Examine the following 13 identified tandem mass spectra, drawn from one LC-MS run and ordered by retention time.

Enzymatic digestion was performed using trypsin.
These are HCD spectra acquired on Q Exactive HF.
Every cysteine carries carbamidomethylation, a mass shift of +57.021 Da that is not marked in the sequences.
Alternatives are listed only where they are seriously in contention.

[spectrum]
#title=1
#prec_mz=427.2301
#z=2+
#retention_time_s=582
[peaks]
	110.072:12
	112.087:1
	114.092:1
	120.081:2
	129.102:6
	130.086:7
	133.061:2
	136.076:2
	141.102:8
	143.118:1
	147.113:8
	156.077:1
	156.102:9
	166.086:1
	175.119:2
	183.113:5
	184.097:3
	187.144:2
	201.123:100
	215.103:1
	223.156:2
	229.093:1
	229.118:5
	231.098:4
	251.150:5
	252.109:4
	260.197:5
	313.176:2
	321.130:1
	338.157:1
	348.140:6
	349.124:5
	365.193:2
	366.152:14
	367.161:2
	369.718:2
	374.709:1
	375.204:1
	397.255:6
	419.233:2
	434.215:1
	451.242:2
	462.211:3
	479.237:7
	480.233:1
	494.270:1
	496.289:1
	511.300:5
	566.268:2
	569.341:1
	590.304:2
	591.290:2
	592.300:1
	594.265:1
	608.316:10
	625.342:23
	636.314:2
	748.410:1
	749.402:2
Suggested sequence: DINNHLK
Match confidence: very strong
Modifications: none
Chemical formula: C36H60N12O12
Theoretical neutral mass: 852.4454 Da
Intensity explained: 73%
Peak identities: immonium H at 110.072; y1-H2O at 129.102; y1-NH3 at 130.086; y1 at 147.113; a2 at 201.123; int HL-CO at 223.156; int NN at 229.093; b2 at 229.118; int HL at 251.150; int NH at 252.109; y2 at 260.197; y5²⁺ at 313.176; int NHL at 365.193; int NNH at 366.152; y6²⁺ at 369.718; y3 at 397.255; int INNH at 479.237; y4-NH3 at 494.270; y4 at 511.300; a5 at 566.268; b5 at 594.265; y5-NH3 at 608.316; y5 at 625.342

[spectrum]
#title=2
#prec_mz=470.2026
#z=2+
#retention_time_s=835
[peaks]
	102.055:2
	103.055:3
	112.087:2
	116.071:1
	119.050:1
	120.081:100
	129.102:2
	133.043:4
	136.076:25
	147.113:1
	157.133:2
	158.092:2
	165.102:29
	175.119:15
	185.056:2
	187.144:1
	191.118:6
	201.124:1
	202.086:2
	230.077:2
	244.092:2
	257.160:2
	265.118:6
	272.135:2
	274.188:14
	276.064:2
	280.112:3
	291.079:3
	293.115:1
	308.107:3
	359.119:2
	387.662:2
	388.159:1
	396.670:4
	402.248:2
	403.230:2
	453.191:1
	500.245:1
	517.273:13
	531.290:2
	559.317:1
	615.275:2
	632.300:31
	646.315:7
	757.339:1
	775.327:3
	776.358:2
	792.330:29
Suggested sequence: FCDNEVR
Match confidence: very strong
Modifications: only the fixed ones
Chemical formula: C38H58N12O14S
Theoretical neutral mass: 938.3916 Da
Intensity explained: 69%
Peak identities: immonium E at 102.055; immonium R-NH3 at 112.087; immonium F at 120.081; immonium C(cam) at 133.043; y1-NH3 at 158.092; y1 at 175.119; int DN at 230.077; int NE at 244.092; y2-NH3 at 257.160; y2 at 274.188; int CD at 276.064; a2 at 280.112; b2 at 308.107; int DNE at 359.119; y6-H2O²⁺ at 387.662; y6-NH3²⁺ at 388.159; y6²⁺ at 396.670; y3 at 403.230; y4-NH3 at 500.245; y4 at 517.273; y5-NH3 at 615.275; y5 at 632.300; y6 at 792.330

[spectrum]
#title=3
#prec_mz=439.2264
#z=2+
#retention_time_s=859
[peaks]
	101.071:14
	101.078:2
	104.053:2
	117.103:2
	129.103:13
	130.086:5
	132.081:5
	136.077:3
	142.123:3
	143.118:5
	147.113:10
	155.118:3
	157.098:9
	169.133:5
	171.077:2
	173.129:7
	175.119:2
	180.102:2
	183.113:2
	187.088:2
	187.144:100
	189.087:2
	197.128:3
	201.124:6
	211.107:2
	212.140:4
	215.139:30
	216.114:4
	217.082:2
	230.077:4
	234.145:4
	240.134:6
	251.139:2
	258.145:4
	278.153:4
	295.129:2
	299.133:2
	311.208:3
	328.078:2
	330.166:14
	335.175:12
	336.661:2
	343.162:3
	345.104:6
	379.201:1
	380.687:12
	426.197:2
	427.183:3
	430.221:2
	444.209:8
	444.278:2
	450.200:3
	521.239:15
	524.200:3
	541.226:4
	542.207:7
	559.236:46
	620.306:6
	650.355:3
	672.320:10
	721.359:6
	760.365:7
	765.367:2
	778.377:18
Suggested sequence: VGTVADGMK
Match confidence: very strong
Modifications: none
Chemical formula: C36H64N10O13S
Theoretical neutral mass: 876.4375 Da
Intensity explained: 29%
Peak identities: immonium M at 104.053; a2 at 129.103; y1-NH3 at 130.086; y1 at 147.113; b2 at 157.098; b3-H2O at 240.134; b3 at 258.145; y2 at 278.153; y3 at 335.175; int VADG at 343.162; y8-H2O²⁺ at 380.687; p-H2O²⁺ at 430.221; y4 at 450.200; y5 at 521.239; y6 at 620.306; y7 at 721.359; y8-H2O at 760.365; y8 at 778.377

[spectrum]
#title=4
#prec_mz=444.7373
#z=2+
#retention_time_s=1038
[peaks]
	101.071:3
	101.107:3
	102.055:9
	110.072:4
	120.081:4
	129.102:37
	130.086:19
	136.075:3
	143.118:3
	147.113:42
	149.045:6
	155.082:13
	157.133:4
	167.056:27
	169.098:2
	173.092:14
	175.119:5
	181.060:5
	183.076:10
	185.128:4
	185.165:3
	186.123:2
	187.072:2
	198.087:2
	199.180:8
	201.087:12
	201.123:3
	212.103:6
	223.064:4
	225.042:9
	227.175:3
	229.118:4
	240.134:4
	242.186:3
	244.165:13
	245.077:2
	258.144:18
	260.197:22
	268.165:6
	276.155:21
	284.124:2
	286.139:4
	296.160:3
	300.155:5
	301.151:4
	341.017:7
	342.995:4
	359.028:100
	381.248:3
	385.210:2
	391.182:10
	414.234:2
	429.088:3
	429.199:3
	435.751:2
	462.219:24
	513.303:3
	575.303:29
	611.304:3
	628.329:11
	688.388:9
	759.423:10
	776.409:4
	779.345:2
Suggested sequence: EAILADEK
Match confidence: very strong
Modifications: none
Chemical formula: C38H65N9O15
Theoretical neutral mass: 887.4600 Da
Intensity explained: 45%
Peak identities: immonium K at 101.107; a1 at 102.055; y1-H2O at 129.102; y1-NH3 at 130.086; y1 at 147.113; a2 at 173.092; b2-H2O at 183.076; b2 at 201.087; y2-H2O at 258.144; y2 at 276.155; b3-H2O at 296.160; int LAD at 300.155; y3 at 391.182; int LADE at 429.199; y4 at 462.219; y5 at 575.303; y6 at 688.388; y7 at 759.423

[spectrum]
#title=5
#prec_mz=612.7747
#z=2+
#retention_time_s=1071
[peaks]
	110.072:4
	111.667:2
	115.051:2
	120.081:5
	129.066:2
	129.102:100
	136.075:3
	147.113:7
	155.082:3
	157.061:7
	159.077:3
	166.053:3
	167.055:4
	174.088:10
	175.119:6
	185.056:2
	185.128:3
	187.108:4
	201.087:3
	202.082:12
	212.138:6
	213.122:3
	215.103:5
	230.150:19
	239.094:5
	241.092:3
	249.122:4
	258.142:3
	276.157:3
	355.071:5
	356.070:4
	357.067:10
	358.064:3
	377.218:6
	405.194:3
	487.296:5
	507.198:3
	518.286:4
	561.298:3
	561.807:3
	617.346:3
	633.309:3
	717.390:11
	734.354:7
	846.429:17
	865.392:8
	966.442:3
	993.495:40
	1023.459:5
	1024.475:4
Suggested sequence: NSGTMTDIEEK
Match confidence: very strong
Modifications: none
Chemical formula: C48H81N13O22S
Theoretical neutral mass: 1223.5340 Da
Intensity explained: 45%
Peak identities: y1-H2O at 129.102; y1 at 147.113; a2 at 174.088; b2-NH3 at 185.056; b2 at 202.082; b3-H2O at 241.092; y2-H2O at 258.142; y2 at 276.157; y3 at 405.194; y4 at 518.286; y5 at 633.309; y6 at 734.354; y7 at 865.392; y8 at 966.442; y9 at 1023.459
Further peaks fit a co-eluting peptide: TKFETEQALR [z=2] - y1 at 175.119; b2 at 230.150; b3 at 377.218; y4 at 487.296; y6 at 717.390; y7 at 846.429; y8 at 993.495

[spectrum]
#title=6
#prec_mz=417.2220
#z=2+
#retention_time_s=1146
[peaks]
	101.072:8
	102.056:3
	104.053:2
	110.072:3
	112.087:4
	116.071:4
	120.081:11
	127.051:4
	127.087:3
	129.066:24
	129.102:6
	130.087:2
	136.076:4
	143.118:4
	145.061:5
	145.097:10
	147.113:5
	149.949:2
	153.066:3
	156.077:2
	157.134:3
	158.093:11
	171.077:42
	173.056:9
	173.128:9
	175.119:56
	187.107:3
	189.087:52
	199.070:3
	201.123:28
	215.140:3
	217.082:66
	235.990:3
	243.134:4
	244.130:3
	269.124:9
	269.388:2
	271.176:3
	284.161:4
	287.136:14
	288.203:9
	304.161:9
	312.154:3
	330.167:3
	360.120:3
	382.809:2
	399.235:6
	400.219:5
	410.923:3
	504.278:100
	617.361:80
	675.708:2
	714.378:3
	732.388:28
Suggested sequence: TDISIER
Match confidence: very strong
Modifications: none
Chemical formula: C34H60N10O14
Theoretical neutral mass: 832.4290 Da
Intensity explained: 71%
Peak identities: immonium E at 102.056; immonium R-NH3 at 112.087; y1-NH3 at 158.093; int IS-CO at 173.128; y1 at 175.119; a2 at 189.087; b2-H2O at 199.070; int IS at 201.123; int IE-CO at 215.140; b2 at 217.082; int IE at 243.134; y4-NH3²⁺ at 244.130; y2-NH3 at 287.136; y2 at 304.161; b3-H2O at 312.154; b3 at 330.167; y3-H2O at 399.235; y3-NH3 at 400.219; y4 at 504.278; y5 at 617.361; y6-H2O at 714.378; y6 at 732.388

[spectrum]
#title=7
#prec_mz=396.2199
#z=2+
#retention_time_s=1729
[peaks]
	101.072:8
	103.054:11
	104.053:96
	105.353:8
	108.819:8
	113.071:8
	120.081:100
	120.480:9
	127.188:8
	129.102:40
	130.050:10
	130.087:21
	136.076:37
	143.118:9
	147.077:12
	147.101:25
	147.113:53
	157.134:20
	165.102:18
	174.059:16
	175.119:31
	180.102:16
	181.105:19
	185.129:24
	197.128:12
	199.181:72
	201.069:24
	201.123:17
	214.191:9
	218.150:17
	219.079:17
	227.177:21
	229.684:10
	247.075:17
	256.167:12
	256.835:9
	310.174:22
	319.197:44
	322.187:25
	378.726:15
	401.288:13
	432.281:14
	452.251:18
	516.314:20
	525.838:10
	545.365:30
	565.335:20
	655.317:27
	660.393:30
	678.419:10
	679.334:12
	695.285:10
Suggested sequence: MDLLTAK
Match confidence: very strong
Modifications: none
Chemical formula: C34H62N8O11S
Theoretical neutral mass: 790.4259 Da
Intensity explained: 36%
Peak identities: immonium M at 104.053; y1-H2O at 129.102; y1-NH3 at 130.087; y1 at 147.113; y2-NH3 at 201.123; y2 at 218.150; a2 at 219.079; b2 at 247.075; y3 at 319.197; y6-NH3²⁺ at 322.187; y4 at 432.281; y5 at 545.365; y6 at 660.393

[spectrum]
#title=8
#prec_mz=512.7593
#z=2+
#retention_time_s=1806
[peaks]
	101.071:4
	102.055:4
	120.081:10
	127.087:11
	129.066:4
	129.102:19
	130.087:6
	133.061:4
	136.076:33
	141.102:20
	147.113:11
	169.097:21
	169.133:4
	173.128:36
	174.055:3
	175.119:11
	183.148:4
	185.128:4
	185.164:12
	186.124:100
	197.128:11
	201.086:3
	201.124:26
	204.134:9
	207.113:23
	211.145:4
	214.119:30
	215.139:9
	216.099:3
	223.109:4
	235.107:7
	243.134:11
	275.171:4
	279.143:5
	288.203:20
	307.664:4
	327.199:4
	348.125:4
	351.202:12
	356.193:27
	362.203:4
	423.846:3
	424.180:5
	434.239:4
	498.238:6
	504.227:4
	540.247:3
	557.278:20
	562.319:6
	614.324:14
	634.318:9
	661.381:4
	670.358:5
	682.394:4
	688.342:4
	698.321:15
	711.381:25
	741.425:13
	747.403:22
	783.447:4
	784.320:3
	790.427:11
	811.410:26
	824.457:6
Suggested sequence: NVLAEM(+15.99)FGK
Match confidence: very strong
Modifications: oxidation on M6
Chemical formula: C45H73N11O14S
Theoretical neutral mass: 1023.5059 Da
Intensity explained: 38%
Peak identities: immonium E at 102.055; immonium F at 120.081; y1-H2O at 129.102; y1-NH3 at 130.087; y1 at 147.113; a2 at 186.124; y2 at 204.134; b2 at 214.119; b3 at 327.199; int AEM(+15.99) at 348.125; y3 at 351.202; y4-CH4SO at 434.239; y4 at 498.238; y6-CH4SO at 634.318; y6 at 698.321; y7-CH4SO at 747.403; y7 at 811.410

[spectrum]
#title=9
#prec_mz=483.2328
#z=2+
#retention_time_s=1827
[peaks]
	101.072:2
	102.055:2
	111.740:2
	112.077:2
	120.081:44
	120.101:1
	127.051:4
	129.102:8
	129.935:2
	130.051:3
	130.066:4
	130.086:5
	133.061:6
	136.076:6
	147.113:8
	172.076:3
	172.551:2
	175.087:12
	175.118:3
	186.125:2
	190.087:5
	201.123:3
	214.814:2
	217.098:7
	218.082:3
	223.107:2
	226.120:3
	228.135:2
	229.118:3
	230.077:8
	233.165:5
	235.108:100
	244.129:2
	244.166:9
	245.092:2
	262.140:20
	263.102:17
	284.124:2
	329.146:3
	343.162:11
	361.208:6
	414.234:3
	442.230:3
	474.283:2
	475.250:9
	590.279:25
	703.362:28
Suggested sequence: DFIDNVDK
Match confidence: very strong
Modifications: none
Chemical formula: C42H64N10O16
Theoretical neutral mass: 964.4502 Da
Intensity explained: 75%
Peak identities: immonium F at 120.081; y1-H2O at 129.102; y1-NH3 at 130.086; y1 at 147.113; int ID-CO at 201.123; int ID at 229.118; int DN at 230.077; a2 at 235.108; y2-H2O at 244.129; b2-H2O at 245.092; y2 at 262.140; b2 at 263.102; int DNV at 329.146; int IDN at 343.162; y3 at 361.208; int IDNV at 442.230; y4 at 475.250; y5 at 590.279; y6 at 703.362

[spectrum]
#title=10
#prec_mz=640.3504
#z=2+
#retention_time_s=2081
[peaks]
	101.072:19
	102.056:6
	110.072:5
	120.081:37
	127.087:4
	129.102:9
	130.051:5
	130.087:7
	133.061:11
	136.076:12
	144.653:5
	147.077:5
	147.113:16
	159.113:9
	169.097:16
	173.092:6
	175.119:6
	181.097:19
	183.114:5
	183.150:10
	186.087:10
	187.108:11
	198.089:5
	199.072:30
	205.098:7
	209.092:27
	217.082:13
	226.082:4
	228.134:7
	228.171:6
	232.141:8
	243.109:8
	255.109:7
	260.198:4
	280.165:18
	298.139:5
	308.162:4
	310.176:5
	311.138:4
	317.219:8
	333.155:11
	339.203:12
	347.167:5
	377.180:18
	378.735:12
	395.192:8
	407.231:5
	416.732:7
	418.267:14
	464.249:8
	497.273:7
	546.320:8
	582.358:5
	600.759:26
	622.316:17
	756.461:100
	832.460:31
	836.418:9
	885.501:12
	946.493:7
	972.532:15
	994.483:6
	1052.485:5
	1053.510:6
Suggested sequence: (-17.03)-QPVSEPLQTGIK
Match confidence: very strong
Modifications: cyclisation to pyroglutamate on the N-terminus
Chemical formula: C57H94N14O19
Theoretical neutral mass: 1278.6820 Da
Intensity explained: 45%
Peak identities: immonium Q at 101.072; immonium E at 102.056; y1-H2O at 129.102; y1-NH3 at 130.087; y1 at 147.113; a2 at 181.097; b2 at 209.092; y2 at 260.198; a3 at 280.165; b3 at 308.162; y3 at 317.219; int PLQ at 339.203; b4-H2O at 377.180; y7²⁺ at 378.735; b4 at 395.192; y4 at 418.267; int PLQTG at 497.273; y5 at 546.320; y7 at 756.461; y8 at 885.501; y9 at 972.532

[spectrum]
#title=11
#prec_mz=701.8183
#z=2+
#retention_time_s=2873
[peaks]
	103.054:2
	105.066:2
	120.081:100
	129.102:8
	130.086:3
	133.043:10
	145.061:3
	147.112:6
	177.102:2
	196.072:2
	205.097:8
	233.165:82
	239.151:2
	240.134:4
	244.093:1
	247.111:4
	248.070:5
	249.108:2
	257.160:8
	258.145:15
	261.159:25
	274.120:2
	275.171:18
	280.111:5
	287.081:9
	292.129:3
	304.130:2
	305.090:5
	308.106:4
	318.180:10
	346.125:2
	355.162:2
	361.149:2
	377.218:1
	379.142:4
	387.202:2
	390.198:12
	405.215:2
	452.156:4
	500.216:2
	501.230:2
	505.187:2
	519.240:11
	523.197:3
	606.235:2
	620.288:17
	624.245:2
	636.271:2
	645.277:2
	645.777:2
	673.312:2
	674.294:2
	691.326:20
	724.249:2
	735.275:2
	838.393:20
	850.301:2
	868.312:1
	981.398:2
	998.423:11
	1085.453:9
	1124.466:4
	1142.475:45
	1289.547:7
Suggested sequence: LFGSCFATEDQK
Match confidence: very strong
Modifications: only the fixed ones
Chemical formula: C61H91N15O21S
Theoretical neutral mass: 1401.6235 Da
Intensity explained: 93%
Peak identities: immonium F at 120.081; y1-H2O at 129.102; y1-NH3 at 130.086; immonium C(cam) at 133.043; int GS at 145.061; y1 at 147.112; int FG-CO at 177.102; int FG at 205.097; a2 at 233.165; int DQ at 244.093; int SC at 248.070; y2-H2O at 257.160; y2-NH3 at 258.145; b2 at 261.159; int FGS-H2O at 274.120; y2 at 275.171; int CF-CO at 280.111; int GSC-H2O at 287.081; int FGS at 292.129; int GSC at 305.090; int CF at 308.106; b3 at 318.180; int TED at 346.125; a4 at 377.218; int CFA at 379.142; b4-H2O at 387.202; y3 at 390.198; b4 at 405.215; int FGSC at 452.156; y4-H2O at 501.230; y4 at 519.240; y5 at 620.288; y11-H2O²⁺ at 636.271; y11²⁺ at 645.277; y11²⁺+i at 645.777; y6-H2O at 673.312; y6-NH3 at 674.294; y6 at 691.326; y7 at 838.393; y8-NH3 at 981.398; y8 at 998.423; y9 at 1085.453; y10-H2O at 1124.466; y10 at 1142.475; y11 at 1289.547

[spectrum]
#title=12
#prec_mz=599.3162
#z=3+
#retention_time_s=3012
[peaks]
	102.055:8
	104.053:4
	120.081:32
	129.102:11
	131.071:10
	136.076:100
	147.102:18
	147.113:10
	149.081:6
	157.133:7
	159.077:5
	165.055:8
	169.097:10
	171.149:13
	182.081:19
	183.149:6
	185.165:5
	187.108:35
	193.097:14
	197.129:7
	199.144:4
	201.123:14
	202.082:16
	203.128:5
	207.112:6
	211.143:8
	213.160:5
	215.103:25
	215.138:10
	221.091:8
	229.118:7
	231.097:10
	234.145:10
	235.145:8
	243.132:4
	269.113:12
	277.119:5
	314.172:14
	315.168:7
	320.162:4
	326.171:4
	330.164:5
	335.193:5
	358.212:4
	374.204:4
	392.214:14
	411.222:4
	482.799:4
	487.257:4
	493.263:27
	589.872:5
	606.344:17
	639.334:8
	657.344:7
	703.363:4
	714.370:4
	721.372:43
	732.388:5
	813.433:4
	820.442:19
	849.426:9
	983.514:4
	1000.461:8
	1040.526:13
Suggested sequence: VDVLTEVGYVDITGTSK
Match confidence: very strong
Modifications: none
Chemical formula: C79H130N18O29
Theoretical neutral mass: 1794.9251 Da
Intensity explained: 64%
Peak identities: immonium E at 102.055; y1-H2O at 129.102; immonium Y at 136.076; y1 at 147.113; int TG at 159.077; int VL-CO at 185.165; a2 at 187.108; int GY-CO at 193.097; int LT-H2O at 197.129; int EV-CO at 201.123; int VL at 213.160; b2 at 215.103; int LT at 215.138; int GY at 221.091; int EV at 229.118; int TE at 231.097; y2 at 234.145; b3 at 314.172; int VGY at 320.162; int TEV at 330.164; y3 at 335.193; y4-H2O at 374.204; y4 at 392.214; y5 at 493.263; y6 at 606.344; b6-H2O at 639.334; b6 at 657.344; y7-H2O at 703.363; y7 at 721.372; b8 at 813.433; y8 at 820.442; y10 at 1040.526

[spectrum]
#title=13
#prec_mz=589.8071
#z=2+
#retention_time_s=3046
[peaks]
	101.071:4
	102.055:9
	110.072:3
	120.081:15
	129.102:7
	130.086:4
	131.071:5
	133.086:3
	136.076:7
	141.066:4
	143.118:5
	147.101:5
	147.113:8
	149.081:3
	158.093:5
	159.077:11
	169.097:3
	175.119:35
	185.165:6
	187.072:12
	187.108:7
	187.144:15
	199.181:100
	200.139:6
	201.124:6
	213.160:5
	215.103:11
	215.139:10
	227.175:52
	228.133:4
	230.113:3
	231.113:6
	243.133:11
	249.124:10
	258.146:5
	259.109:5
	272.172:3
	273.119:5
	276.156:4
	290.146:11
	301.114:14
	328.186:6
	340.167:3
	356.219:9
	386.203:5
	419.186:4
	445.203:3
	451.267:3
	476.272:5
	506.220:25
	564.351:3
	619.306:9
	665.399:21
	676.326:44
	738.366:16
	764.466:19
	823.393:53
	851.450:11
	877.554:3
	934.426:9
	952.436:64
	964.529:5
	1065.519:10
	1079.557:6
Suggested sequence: LLEFGLSEDR
Match confidence: very strong
Modifications: none
Chemical formula: C52H83N13O18
Theoretical neutral mass: 1177.5979 Da
Intensity explained: 63%
Peak identities: immonium E at 102.055; immonium F at 120.081; y1-NH3 at 158.093; y1 at 175.119; a2 at 199.181; int LS at 201.124; int LE-CO at 215.139; b2 at 227.175; int LE at 243.133; int GLS at 258.146; y2-NH3 at 273.119; y2 at 290.146; b3 at 356.219; y3 at 419.186; y4 at 506.220; y5 at 619.306; y6 at 676.326; y7 at 823.393; y8-H2O at 934.426; y8 at 952.436; y9 at 1065.519